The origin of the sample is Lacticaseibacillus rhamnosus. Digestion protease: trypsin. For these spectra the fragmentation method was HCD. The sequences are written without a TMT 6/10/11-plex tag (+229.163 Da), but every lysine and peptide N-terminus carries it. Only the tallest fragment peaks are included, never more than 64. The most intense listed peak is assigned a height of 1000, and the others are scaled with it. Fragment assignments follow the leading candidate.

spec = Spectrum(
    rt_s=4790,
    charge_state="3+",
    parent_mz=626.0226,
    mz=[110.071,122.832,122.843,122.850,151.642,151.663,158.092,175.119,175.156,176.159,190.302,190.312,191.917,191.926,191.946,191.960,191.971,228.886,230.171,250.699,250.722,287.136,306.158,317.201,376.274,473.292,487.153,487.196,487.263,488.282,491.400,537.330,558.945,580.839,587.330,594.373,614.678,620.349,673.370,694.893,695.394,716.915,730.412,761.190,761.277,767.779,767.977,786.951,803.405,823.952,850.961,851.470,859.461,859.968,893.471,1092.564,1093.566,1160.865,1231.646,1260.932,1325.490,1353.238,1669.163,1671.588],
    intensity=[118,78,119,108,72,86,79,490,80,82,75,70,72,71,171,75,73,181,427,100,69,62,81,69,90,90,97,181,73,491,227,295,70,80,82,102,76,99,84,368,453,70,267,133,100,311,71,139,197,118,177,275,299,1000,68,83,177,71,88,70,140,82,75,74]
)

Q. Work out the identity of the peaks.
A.
175.119  y1
488.282  y4
537.330  y7++
317.201  b1
473.292  b3
587.330  b4
803.405  b6
580.839  b7++
694.893  b9++
730.412  b10++
786.951  b11++
851.470  b12++
158.092  y1-NH3
287.136  y2-NH3
620.349  prec-NH3+++
230.171  intact tag
695.394  b9++ iso1

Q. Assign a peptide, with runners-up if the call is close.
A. SGVNTDKLDALER (confidence 99%)

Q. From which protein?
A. Threonine/serine exporter family protein (BWR10_11420, A0A179ZAT1), residues 109 to 121 (shared; other genes: 1).

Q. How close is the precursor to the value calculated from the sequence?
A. Referenced to the computed m/z of 626.0229, the error is -0.4 ppm.